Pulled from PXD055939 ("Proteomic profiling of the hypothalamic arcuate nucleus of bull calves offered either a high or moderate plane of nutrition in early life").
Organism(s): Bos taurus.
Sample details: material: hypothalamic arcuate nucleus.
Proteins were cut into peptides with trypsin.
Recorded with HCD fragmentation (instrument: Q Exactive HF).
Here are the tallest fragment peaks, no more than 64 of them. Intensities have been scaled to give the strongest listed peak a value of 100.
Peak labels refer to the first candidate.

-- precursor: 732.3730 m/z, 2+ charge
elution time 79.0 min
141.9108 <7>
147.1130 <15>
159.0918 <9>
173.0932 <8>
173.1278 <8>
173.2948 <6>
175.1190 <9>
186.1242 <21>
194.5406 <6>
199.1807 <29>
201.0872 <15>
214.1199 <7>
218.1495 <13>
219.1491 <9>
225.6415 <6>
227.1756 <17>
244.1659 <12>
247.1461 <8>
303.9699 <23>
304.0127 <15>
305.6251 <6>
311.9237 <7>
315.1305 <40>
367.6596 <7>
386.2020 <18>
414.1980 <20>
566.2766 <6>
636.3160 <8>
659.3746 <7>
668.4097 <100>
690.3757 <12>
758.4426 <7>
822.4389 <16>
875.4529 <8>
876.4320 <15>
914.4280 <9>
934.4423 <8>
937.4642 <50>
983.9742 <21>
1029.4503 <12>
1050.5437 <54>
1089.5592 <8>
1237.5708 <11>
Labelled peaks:
  147.11 y1
  218.15 y2
  822.44 y7
  937.46 y8
  1050.54 y9
  201.09 b2
  315.13 b3
  414.20 b4
  173.09 a2
  386.20 a4
Peptide: AENVIDSFQEIAK
Match probability: 0.99
Other possibilities: none close
Molecular formula: C64H102N16O23; Monoisotopic mass: 1462.7304 Da; Mass error: +0.7 ppm; Share of listed intensity explained: 36%; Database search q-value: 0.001; Protein match: Progonadoliberin (GNRH1, Q0VBW7); Protein positions: 38-50